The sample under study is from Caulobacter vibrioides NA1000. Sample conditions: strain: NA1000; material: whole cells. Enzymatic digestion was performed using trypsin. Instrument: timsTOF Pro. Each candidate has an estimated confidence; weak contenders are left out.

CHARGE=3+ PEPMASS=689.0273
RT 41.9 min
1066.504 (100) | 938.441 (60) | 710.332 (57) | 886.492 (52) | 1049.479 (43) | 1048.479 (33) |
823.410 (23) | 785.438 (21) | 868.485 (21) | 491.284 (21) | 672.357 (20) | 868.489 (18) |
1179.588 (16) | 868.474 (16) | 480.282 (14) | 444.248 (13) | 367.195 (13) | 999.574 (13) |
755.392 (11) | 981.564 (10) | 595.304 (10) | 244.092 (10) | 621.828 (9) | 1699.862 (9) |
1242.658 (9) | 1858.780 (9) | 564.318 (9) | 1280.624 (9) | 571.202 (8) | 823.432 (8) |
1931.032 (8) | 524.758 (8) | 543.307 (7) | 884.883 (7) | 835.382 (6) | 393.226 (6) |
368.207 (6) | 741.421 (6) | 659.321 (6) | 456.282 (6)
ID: VKDLSEITIQDIDDLYGK - firm, 99%
Formula: C91H149N21O33
Monoisotopic mass: 2064.0627 Da
Intensity explained: 81%
Bond coverage: 12 of 17
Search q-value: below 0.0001
Residues the ladder does not order: V1-L4, Y16-K18
Peaks accounted for: 367.195 = y_3+, 480.282 = y_4+, 595.304 = y_5+, 710.332 = y_6+, 823.410 = y_7+, 938.441 = y_8+, 1066.504 = y_9+, 1179.588 = y_10+, 1280.624 = y_11+, 456.282 = b_4+, 543.307 = b_5+, 672.357 = b_6+, 785.438 = b_7+, 393.226 = b_7++, 886.492 = b_8+, 999.574 = b_9+, 564.318 = b_10++, 1242.658 = b_11+, 621.828 = b_11++, 1048.479 = y_9-H2O+, 1049.479 = y_9-NH3+, 524.758 = y_9-H2O++, 868.474 = b_8-H2O+, 981.564 = b_9-H2O+, 491.284 = b_9-H2O++, 244.092 = internal-QD